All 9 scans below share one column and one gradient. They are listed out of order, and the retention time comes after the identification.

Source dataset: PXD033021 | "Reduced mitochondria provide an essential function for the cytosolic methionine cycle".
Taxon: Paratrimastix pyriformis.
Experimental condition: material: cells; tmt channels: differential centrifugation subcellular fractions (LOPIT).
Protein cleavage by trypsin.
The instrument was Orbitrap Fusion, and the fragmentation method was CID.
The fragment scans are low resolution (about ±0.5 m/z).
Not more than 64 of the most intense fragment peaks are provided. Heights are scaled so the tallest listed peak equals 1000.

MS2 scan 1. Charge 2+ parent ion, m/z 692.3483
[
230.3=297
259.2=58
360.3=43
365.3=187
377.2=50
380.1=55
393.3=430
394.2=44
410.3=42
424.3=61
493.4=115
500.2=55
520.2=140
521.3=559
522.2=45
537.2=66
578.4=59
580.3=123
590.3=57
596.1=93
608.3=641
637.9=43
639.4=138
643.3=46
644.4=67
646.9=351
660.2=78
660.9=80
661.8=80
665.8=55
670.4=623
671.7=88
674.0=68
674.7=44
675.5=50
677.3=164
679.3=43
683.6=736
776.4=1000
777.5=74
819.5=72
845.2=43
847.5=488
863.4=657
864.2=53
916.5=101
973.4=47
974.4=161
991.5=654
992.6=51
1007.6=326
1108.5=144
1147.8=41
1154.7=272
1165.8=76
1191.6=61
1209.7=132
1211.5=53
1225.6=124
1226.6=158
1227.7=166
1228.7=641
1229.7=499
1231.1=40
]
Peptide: (tmt)-YQSPAAC(cam)TTR
Assignment confidence: 99%
Runners-up: -
Peak annotations:
[
230.3=297 ?
259.2=58 y2-NH3
360.3=43 ?
365.3=187 a1
377.2=50 y3
380.1=55 ?
393.3=430 b1
394.2=44 b1 iso1
410.3=42 ?
424.3=61 ?
493.4=115 a2
500.2=55 ?
520.2=140 y4-NH3
521.3=559 b2
522.2=45 b2 iso1
537.2=66 y4
578.4=59 ?
580.3=123 a3
590.3=57 ?
596.1=93 ?
608.3=641 y5
637.9=43 ?
639.4=138 ?
643.3=46 ?
644.4=67 ?
646.9=351 ?
660.2=78 ?
660.9=80 ?
661.8=80 ?
665.8=55 ?
670.4=623 ?
671.7=88 ?
674.0=68 ?
674.7=44 ?
675.5=50 ?
677.3=164 a4
679.3=43 y6
683.6=736 prec-H2O^2
776.4=1000 y7
777.5=74 y7 iso1
819.5=72 a6
845.2=43 ?
847.5=488 b6
863.4=657 y8
864.2=53 y8 iso1
916.5=101 ?
973.4=47 y9-H2O
974.4=161 y9-NH3
991.5=654 y9
992.6=51 y9 iso1
1007.6=326 b7
1108.5=144 b8
1147.8=41 ?
1154.7=272 ?
1165.8=76 ?
1191.6=61 b9-H2O
1209.7=132 b9
1211.5=53 ?
1225.6=124 ?
1226.6=158 ?
1227.7=166 ?
1228.7=641 ?
1229.7=499 ?
1231.1=40 ?
]
Recorded at 45.6 min

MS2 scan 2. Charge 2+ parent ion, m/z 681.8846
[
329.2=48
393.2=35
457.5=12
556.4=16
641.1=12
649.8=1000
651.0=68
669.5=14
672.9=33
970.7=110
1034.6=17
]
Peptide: (tmt)-VGAVLSVDAM(ox)R
Assignment confidence: 99%
Runners-up: -
Peak annotations:
[
329.2=48 b1
393.2=35 y3
457.5=12 ?
556.4=16 b4
641.1=12 ?
649.8=1000 ?
651.0=68 ?
669.5=14 b5
672.9=33 prec-H2O^2
970.7=110 b8
1034.6=17 y10
]
Recorded at 89.0 min

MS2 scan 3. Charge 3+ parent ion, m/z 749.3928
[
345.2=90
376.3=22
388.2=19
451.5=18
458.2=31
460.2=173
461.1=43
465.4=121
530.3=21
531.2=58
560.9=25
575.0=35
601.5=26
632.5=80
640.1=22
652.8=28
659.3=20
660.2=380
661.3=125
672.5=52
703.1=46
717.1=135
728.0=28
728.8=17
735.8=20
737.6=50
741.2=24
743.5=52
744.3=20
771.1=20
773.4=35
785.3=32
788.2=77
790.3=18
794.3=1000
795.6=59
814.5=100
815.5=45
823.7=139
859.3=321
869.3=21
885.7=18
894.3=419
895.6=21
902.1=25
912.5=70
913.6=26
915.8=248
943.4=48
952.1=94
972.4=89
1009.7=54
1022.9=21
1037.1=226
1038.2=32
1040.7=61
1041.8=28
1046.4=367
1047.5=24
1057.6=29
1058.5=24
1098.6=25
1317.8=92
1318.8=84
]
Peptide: (tmt)-DDAELRPYNEAAAALLER
Assignment confidence: 99%
Runners-up: -
Peak annotations:
[
345.2=90 b1
376.3=22 ?
388.2=19 ?
451.5=18 ?
458.2=31 ?
460.2=173 b2
461.1=43 b2 iso1
465.4=121 b6^2
530.3=21 y4
531.2=58 b3
560.9=25 ?
575.0=35 ?
601.5=26 ?
632.5=80 ?
640.1=22 ?
652.8=28 ?
659.3=20 ?
660.2=380 b4
661.3=125 b4 iso1
672.5=52 y6
703.1=46 ?
717.1=135 b10^2
728.0=28 ?
728.8=17 ?
735.8=20 ?
737.6=50 y13^2
741.2=24 ?
743.5=52 ?
744.3=20 ?
771.1=20 ?
773.4=35 b5
785.3=32 ?
788.2=77 ?
790.3=18 ?
794.3=1000 y14^2
795.6=59 ?
814.5=100 y8
815.5=45 y8 iso1
823.7=139 b13^2
859.3=321 b14^2
869.3=21 ?
885.7=18 ?
894.3=419 y16^2
895.6=21 ?
902.1=25 ?
912.5=70 b6-NH3
913.6=26 b6-NH3 iso1
915.8=248 b15^2
943.4=48 y9
952.1=94 ?
972.4=89 b16^2
1009.7=54 ?
1022.9=21 ?
1037.1=226 ?
1038.2=32 ?
1040.7=61 ?
1041.8=28 ?
1046.4=367 ?
1047.5=24 ?
1057.6=29 y10
1058.5=24 y10 iso1
1098.6=25 ?
1317.8=92 y12
1318.8=84 y12 iso1
]
Recorded at 112.9 min

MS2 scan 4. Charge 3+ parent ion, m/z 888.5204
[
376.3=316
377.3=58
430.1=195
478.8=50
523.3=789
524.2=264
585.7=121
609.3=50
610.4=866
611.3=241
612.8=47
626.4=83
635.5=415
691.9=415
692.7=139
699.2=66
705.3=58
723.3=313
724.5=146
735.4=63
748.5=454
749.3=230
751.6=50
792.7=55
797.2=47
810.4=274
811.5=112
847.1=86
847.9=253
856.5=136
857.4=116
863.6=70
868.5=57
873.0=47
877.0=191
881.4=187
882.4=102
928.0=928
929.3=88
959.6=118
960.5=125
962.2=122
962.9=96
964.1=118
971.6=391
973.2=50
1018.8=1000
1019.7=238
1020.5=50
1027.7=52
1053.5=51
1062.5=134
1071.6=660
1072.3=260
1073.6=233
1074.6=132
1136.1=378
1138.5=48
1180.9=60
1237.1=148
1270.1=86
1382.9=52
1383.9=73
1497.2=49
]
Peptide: (tmt)-TVPVSFVNPVLLDTAASLSFK(tmt)
Assignment confidence: 99%
Runners-up: -
Peak annotations:
[
376.3=316 y1
377.3=58 y1 iso1
430.1=195 b2
478.8=50 ?
523.3=789 y2
524.2=264 y2 iso1
585.7=121 ?
609.3=50 b4-NH3
610.4=866 y3
611.3=241 y3 iso1
612.8=47 ?
626.4=83 b4
635.5=415 b10^2
691.9=415 b11^2
692.7=139 ?
699.2=66 ?
705.3=58 y4-H2O
723.3=313 y4
724.5=146 y4 iso1
735.4=63 ?
748.5=454 b12^2
749.3=230 ?
751.6=50 ?
792.7=55 ?
797.2=47 ?
810.4=274 y5
811.5=112 y5 iso1
847.1=86 ?
847.9=253 ?
856.5=136 b14^2
857.4=116 ?
863.6=70 y6-H2O
868.5=57 ?
873.0=47 ?
877.0=191 ?
881.4=187 y6
882.4=102 y6 iso1
928.0=928 b16^2
929.3=88 ?
959.6=118 b7
960.5=125 ?
962.2=122 b17-H2O^2
962.9=96 ?
964.1=118 ?
971.6=391 ?
973.2=50 ?
1018.8=1000 ?
1019.7=238 ?
1020.5=50 ?
1027.7=52 b18^2
1053.5=51 y8
1062.5=134 ?
1071.6=660 b19^2
1072.3=260 ?
1073.6=233 b8
1074.6=132 b8 iso1
1136.1=378 ?
1138.5=48 ?
1180.9=60 ?
1237.1=148 ?
1270.1=86 ?
1382.9=52 b11
1383.9=73 ?
1497.2=49 ?
]
Recorded at 175.8 min

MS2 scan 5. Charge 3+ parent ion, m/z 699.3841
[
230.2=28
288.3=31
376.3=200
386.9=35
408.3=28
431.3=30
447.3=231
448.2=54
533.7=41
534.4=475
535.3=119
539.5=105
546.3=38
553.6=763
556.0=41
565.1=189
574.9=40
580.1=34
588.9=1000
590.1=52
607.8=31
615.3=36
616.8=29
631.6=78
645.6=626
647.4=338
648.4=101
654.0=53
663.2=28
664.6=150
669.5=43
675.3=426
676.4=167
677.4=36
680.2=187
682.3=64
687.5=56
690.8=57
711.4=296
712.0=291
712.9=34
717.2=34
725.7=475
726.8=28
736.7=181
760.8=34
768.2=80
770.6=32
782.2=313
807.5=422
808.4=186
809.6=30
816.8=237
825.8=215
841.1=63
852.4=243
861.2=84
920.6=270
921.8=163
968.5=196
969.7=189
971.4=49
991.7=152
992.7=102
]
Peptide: (tmt)-GC(cam)VEPPVHALC(cam)LSAK(tmt)
Assignment confidence: 99%
Runners-up: -
Peak annotations:
[
230.2=28 ?
288.3=31 ?
376.3=200 y1
386.9=35 ?
408.3=28 ?
431.3=30 ?
447.3=231 y2
448.2=54 y2 iso1
533.7=41 ?
534.4=475 y3
535.3=119 y3 iso1
539.5=105 ?
546.3=38 b3
553.6=763 b8^2
556.0=41 ?
565.1=189 y8^2
574.9=40 ?
580.1=34 ?
588.9=1000 b9^2
590.1=52 ?
607.8=31 ?
615.3=36 ?
616.8=29 ?
631.6=78 ?
645.6=626 b10^2
647.4=338 y4
648.4=101 y4 iso1
654.0=53 ?
663.2=28 ?
664.6=150 ?
669.5=43 ?
675.3=426 b4
676.4=167 b4 iso1
677.4=36 ?
680.2=187 ?
682.3=64 ?
687.5=56 ?
690.8=57 ?
711.4=296 y11^2
712.0=291 ?
712.9=34 ?
717.2=34 ?
725.7=475 b11^2
726.8=28 ?
736.7=181 ?
760.8=34 ?
768.2=80 ?
770.6=32 ?
782.2=313 b12^2
807.5=422 y5
808.4=186 y5 iso1
809.6=30 ?
816.8=237 ?
825.8=215 y13^2 or b13^2
841.1=63 ?
852.4=243 ?
861.2=84 b14^2
920.6=270 y6
921.8=163 y6 iso1
968.5=196 b7
969.7=189 ?
971.4=49 ?
991.7=152 y7
992.7=102 y7 iso1
]
Recorded at 92.3 min

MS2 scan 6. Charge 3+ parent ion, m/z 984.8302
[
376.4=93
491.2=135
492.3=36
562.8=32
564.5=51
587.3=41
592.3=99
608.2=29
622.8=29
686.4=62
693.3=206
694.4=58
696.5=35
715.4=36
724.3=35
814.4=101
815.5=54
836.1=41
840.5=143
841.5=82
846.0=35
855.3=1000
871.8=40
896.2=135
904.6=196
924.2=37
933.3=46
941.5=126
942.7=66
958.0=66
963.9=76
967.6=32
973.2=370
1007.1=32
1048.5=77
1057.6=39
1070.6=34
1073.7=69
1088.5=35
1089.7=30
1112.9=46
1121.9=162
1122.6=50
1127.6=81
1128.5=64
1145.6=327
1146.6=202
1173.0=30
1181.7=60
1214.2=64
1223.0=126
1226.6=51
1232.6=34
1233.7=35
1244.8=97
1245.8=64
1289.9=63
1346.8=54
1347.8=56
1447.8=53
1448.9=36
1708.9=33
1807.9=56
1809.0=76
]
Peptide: (tmt)-IEDVQGTTC(cam)LTNFVGM(ox)TFTTDK(tmt)
Assignment confidence: 99%
Runners-up: -
Peak annotations:
[
376.4=93 y1
491.2=135 y2
492.3=36 y2 iso1
562.8=32 ?
564.5=51 ?
587.3=41 b3
592.3=99 y3
608.2=29 ?
622.8=29 y9^2
686.4=62 b4
693.3=206 y4
694.4=58 y4 iso1
696.5=35 y10^2
715.4=36 b11-H2O^2
724.3=35 b11^2
814.4=101 b5
815.5=54 b5 iso1
836.1=41 ?
840.5=143 y5
841.5=82 y5 iso1
846.0=35 b13-H2O^2
855.3=1000 b13^2
871.8=40 ?
896.2=135 ?
904.6=196 b14^2
924.2=37 ?
933.3=46 b15^2
941.5=126 y6
942.7=66 y6 iso1
958.0=66 ?
963.9=76 ?
967.6=32 ?
973.2=370 ?
1007.1=32 ?
1048.5=77 ?
1057.6=39 ?
1070.6=34 ?
1073.7=69 b8
1088.5=35 y7
1089.7=30 y7 iso1
1112.9=46 ?
1121.9=162 b18-H2O^2
1122.6=50 ?
1127.6=81 y8-H2O
1128.5=64 ?
1145.6=327 y8
1146.6=202 y8 iso1
1173.0=30 ?
1181.7=60 ?
1214.2=64 ?
1223.0=126 ?
1226.6=51 y9-H2O
1232.6=34 ?
1233.7=35 b9
1244.8=97 y9
1245.8=64 y9 iso1
1289.9=63 ?
1346.8=54 b10
1347.8=56 b10 iso1
1447.8=53 b11
1448.9=36 b11 iso1
1708.9=33 b13
1807.9=56 b14
1809.0=76 b14 iso1
]
Recorded at 143.8 min

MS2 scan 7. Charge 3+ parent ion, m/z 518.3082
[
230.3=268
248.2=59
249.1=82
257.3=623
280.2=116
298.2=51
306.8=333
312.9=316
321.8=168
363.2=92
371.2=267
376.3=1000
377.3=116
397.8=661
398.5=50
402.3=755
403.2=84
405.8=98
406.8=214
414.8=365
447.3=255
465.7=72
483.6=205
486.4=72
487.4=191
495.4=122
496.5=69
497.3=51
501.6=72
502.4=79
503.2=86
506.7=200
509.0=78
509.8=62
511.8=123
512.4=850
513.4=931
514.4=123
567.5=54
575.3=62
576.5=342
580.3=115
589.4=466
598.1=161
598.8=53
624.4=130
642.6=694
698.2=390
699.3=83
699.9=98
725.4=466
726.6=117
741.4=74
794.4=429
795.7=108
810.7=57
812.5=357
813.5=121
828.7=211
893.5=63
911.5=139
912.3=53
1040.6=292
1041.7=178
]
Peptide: (tmt)-GDLPISVEHK(tmt)
Assignment confidence: 99%
Runners-up: -
Peak annotations:
[
230.3=268 ?
248.2=59 ?
249.1=82 ?
257.3=623 y2^2
280.2=116 ?
298.2=51 ?
306.8=333 ?
312.9=316 ?
321.8=168 y3^2
363.2=92 b5^2
371.2=267 y4^2
376.3=1000 y1
377.3=116 y1 iso1
397.8=661 b6-H2O^2
398.5=50 ?
402.3=755 b2
403.2=84 b2 iso1
405.8=98 y5-H2O^2
406.8=214 b6^2
414.8=365 y5^2
447.3=255 b7-H2O^2
465.7=72 ?
483.6=205 ?
486.4=72 ?
487.4=191 a3
495.4=122 y2-H2O
496.5=69 ?
497.3=51 ?
501.6=72 ?
502.4=79 ?
503.2=86 ?
506.7=200 ?
509.0=78 ?
509.8=62 ?
511.8=123 ?
512.4=850 prec-H2O^3
513.4=931 y2
514.4=123 y2 iso1
567.5=54 y8-H2O^2
575.3=62 ?
576.5=342 y8^2
580.3=115 ?
589.4=466 b9^2
598.1=161 ?
598.8=53 ?
624.4=130 y3-H2O
642.6=694 ?
698.2=390 ?
699.3=83 ?
699.9=98 ?
725.4=466 b5
726.6=117 b5 iso1
741.4=74 y4
794.4=429 b6-H2O
795.7=108 ?
810.7=57 ?
812.5=357 b6
813.5=121 b6 iso1
828.7=211 y5
893.5=63 b7-H2O
911.5=139 b7
912.3=53 b7 iso1
1040.6=292 b8
1041.7=178 b8 iso1
]
Recorded at 78.7 min

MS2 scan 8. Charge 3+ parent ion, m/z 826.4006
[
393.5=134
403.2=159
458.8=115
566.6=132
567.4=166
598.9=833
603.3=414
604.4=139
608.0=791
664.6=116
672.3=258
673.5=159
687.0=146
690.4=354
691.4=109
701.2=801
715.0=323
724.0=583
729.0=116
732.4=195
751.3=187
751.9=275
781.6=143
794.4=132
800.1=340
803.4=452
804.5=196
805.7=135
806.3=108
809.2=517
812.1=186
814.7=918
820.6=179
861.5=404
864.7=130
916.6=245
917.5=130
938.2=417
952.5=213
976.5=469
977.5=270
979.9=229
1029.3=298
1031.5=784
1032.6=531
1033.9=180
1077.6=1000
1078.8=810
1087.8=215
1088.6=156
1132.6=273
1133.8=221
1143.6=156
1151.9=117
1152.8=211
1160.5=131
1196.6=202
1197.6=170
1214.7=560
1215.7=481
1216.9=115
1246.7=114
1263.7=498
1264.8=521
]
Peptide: (tmt)-GQGMSILDTMHTDEETVVER
Assignment confidence: 99%
Runners-up: -
Peak annotations:
[
393.5=134 ?
403.2=159 y3
458.8=115 ?
566.6=132 ?
567.4=166 ?
598.9=833 ?
603.3=414 y5 or b4
604.4=139 ?
608.0=791 y10^2
664.6=116 ?
672.3=258 b5-H2O
673.5=159 ?
687.0=146 ?
690.4=354 b5
691.4=109 b5 iso1
701.2=801 b11^2
715.0=323 ?
724.0=583 y12^2
729.0=116 ?
732.4=195 y6
751.3=187 b12^2
751.9=275 ?
781.6=143 y13^2
794.4=132 ?
800.1=340 ?
803.4=452 b6
804.5=196 b6 iso1
805.7=135 ?
806.3=108 ?
809.2=517 b13^2
812.1=186 ?
814.7=918 ?
820.6=179 prec-H2O^3
861.5=404 y7
864.7=130 ?
916.6=245 b7
917.5=130 b7 iso1
938.2=417 y16^2 or b15^2
952.5=213 ?
976.5=469 y8
977.5=270 y8 iso1
979.9=229 ?
1029.3=298 ?
1031.5=784 b8
1032.6=531 b8 iso1
1033.9=180 ?
1077.6=1000 y9
1078.8=810 ?
1087.8=215 b18^2
1088.6=156 ?
1132.6=273 b9
1133.8=221 b9 iso1
1143.6=156 ?
1151.9=117 b19^2
1152.8=211 ?
1160.5=131 ?
1196.6=202 y10-H2O
1197.6=170 y10-H2O iso1
1214.7=560 y10
1215.7=481 y10 iso1
1216.9=115 ?
1246.7=114 ?
1263.7=498 b10
1264.8=521 ?
]
Recorded at 106.4 min

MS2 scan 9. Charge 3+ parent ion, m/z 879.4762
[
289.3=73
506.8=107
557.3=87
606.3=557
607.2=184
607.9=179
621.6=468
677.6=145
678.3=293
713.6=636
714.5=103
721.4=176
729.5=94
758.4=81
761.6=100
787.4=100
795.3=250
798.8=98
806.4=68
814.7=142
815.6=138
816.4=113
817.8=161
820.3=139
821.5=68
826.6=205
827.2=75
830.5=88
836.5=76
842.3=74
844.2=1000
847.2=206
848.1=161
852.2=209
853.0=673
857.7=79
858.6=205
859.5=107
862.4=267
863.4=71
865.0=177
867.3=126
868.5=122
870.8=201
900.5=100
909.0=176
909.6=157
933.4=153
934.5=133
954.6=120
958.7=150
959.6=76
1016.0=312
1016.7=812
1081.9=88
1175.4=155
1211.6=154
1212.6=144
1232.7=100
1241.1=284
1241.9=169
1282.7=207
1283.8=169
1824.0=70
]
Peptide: (tmt)-INK(tmt)PTTQIAYDLVDMGENR
Assignment confidence: 99%
Runners-up: -
Peak annotations:
[
289.3=73 y2
506.8=107 b5^2
557.3=87 b6^2
606.3=557 y5
607.2=184 y5 iso1
607.9=179 ?
621.6=468 b7^2
677.6=145 ?
678.3=293 b8^2
713.6=636 b9^2
714.5=103 ?
721.4=176 y6
729.5=94 ?
758.4=81 ?
761.6=100 ?
787.4=100 ?
795.3=250 b10^2
798.8=98 ?
806.4=68 ?
814.7=142 b3
815.6=138 ?
816.4=113 ?
817.8=161 ?
820.3=139 y7
821.5=68 y7 iso1
826.6=205 ?
827.2=75 ?
830.5=88 ?
836.5=76 ?
842.3=74 ?
844.2=1000 ?
847.2=206 ?
848.1=161 ?
852.2=209 ?
853.0=673 ?
857.7=79 ?
858.6=205 ?
859.5=107 ?
862.4=267 ?
863.4=71 ?
865.0=177 ?
867.3=126 ?
868.5=122 ?
870.8=201 ?
900.5=100 ?
909.0=176 b12^2
909.6=157 ?
933.4=153 y8
934.5=133 ?
954.6=120 ?
958.7=150 b13^2
959.6=76 ?
1016.0=312 b14^2
1016.7=812 ?
1081.9=88 b15^2 or y17-H2O^2
1175.4=155 ?
1211.6=154 y10
1212.6=144 y10 iso1
1232.7=100 ?
1241.1=284 ?
1241.9=169 ?
1282.7=207 y11
1283.8=169 y11 iso1
1824.0=70 ?
]
Recorded at 118.1 min